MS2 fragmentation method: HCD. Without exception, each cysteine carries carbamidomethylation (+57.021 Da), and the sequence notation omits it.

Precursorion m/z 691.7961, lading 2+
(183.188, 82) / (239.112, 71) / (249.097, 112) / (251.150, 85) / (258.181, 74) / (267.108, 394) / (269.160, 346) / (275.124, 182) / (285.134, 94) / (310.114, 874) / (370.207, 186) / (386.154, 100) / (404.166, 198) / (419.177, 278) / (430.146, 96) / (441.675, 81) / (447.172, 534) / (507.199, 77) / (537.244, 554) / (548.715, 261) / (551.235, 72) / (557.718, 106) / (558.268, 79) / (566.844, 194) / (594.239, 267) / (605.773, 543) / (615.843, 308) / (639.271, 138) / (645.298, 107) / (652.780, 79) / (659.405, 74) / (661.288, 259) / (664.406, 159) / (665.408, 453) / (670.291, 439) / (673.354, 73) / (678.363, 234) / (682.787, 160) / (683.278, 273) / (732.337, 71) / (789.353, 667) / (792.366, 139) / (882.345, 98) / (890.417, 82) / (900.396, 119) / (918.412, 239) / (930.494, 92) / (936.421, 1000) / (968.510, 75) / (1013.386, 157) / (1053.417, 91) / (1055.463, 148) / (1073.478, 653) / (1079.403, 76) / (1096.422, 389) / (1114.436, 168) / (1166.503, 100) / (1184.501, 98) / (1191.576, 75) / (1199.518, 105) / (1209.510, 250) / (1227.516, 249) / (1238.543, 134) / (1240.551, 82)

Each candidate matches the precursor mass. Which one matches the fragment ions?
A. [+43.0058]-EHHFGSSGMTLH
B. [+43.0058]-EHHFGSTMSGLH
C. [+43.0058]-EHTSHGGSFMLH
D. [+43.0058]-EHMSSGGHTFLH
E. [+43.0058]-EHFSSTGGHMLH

Select A ([+43.0058]-EHHFGSSGMTLH).

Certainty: 0.99
Assigned peaks:
269.160,y2+
370.207,y3+
558.268,y5+
645.298,y6+
732.337,y7+
789.353,y8+
936.421,y9+
1073.478,y10+
537.244,y10++
605.773,y11++
310.114,b2+
447.172,b3+
594.239,b4+
882.345,b8+
441.675,b8++
1013.386,b9+
507.199,b9++
1114.436,b10+
557.718,b10++
1227.516,b11+
251.150,y2-H2O+
918.412,y9-H2O+
1055.463,y10-H2O+
1096.422,b10-H2O+
548.715,b10-H2O++
1209.510,b11-H2O+
419.177,a3+
1199.518,a11+
682.787,p-H2O++
683.278,p-NH3++
275.124,internal HH
285.134,internal HF